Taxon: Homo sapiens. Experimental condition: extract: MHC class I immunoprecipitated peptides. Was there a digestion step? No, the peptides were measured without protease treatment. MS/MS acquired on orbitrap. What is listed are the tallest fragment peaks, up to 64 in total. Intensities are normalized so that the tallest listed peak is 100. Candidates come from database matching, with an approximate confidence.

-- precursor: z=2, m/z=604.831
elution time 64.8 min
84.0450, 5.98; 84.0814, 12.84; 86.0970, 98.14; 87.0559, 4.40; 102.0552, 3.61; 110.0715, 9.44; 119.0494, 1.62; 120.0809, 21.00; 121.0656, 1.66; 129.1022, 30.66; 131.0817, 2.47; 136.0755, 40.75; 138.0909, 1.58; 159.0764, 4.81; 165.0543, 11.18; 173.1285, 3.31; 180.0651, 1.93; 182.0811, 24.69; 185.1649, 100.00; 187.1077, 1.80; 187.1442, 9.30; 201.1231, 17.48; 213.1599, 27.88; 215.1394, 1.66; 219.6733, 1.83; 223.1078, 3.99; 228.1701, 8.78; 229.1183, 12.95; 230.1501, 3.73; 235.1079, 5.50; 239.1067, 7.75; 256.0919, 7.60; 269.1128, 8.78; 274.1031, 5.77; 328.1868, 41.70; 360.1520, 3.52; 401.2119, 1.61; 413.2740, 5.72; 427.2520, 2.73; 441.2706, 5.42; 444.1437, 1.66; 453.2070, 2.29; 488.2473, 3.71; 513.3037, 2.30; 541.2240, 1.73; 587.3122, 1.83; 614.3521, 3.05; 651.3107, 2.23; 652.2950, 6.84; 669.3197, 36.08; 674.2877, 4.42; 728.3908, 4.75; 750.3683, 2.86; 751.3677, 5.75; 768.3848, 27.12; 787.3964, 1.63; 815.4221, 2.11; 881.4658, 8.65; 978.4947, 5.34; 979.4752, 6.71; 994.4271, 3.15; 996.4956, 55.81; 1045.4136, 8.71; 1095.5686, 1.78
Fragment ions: 182.0811: y1 | 269.1128: y2 | 541.2240: y5 | 669.3197: y6 | 768.3848: y7 | 881.4658: y8 | 996.4956: y9 | 1095.5686: y10 | 213.1599: b2 | 328.1868: b3 | 441.2706: b4 | 651.3107: y6-18 | 652.2950: y6-17 | 751.3677: y7-17 | 978.4947: y9-18 | 979.4752: y9-17 | 185.1649: a2 | 413.2740: a4 | 131.0817: internal GT-28 | 159.0764: internal GT | 201.1231: internal DI-28 | 228.1701: internal VK | 229.1183: internal DI | 360.1520: internal GTNS | 401.2119: internal KGTN | 427.2520: internal VDIV | 84.0814: immonium K-17 | 86.0970: immonium L/I | 87.0559: immonium N | 136.0755: immonium Y
First choice: LVDIVKGTNSY
How sure: secure, 99%
Elemental formula: C54H89N13O18 | Calculated monoisotopic mass: 1207.6449 Da | Bonds covered: 8 of 10 | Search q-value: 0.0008 | Protein match: Poly [ADP-ribose] polymerase 1 (PARP1, P09874) | Position in protein: 559-569 | Protein's organism: Homo sapiens | Observed mass: 1207.647 Da | Order not fixed by the main ion series: G7-N9